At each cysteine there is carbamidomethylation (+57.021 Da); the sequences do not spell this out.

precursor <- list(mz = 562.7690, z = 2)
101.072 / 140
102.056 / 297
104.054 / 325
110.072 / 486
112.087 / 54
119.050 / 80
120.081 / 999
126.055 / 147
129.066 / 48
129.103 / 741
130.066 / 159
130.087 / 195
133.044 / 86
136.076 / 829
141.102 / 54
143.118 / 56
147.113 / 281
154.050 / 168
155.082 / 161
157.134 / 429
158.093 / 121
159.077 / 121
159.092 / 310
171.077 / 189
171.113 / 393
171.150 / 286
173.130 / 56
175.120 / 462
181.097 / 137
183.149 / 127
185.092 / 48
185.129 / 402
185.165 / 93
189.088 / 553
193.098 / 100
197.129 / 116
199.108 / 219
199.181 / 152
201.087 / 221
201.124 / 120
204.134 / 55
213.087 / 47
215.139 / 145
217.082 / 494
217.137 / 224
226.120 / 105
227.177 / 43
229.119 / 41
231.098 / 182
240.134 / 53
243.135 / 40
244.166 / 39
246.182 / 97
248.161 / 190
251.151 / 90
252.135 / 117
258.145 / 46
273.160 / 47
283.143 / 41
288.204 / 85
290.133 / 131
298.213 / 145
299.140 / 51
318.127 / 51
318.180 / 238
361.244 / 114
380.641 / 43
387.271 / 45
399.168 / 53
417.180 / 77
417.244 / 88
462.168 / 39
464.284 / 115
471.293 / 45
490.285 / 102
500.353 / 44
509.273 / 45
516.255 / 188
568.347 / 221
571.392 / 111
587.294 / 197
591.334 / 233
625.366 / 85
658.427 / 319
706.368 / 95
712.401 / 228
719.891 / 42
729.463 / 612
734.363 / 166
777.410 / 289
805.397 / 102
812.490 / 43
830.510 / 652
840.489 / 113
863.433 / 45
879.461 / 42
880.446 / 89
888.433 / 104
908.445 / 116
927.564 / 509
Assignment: SEMWTEITK (0.99)
Modifications: none | Precursor error: +1.3 ppm | Backbone bonds with an ion: 7 of 8 | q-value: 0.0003 | Protein's organism: Neurospora crassa | Observed mass: 1123.523 Da | Order not fixed by the main ion series: S1-E2
Annotated peaks: 102.056 immonium E | 104.054 immonium M | 129.103 y1-H2O | 130.087 y1-NH3 | 147.113 y1 | 159.092 immonium W | 189.088 a2 | 217.082 b2 | 248.161 y2 | 361.244 y3 | 490.285 y4 | 591.334 y5 | 777.410 y6 | 908.445 y7

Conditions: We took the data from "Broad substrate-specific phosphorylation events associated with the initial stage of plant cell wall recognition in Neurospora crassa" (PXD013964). Species sampled: Neurospora crassa. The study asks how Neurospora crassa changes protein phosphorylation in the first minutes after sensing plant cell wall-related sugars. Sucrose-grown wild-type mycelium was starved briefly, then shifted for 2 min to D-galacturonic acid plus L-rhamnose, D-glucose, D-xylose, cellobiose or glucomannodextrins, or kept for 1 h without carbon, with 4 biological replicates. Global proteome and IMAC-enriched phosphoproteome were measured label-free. The sample: strain: FGSC 2489; genotype: wild type; medium: Vogel's salts, pre-grown on 2% sucrose; treatment: D-xylose; dose: 2 mM; time: 2 minute. Proteins were cut into peptides with trypsin. Run on Q Exactive.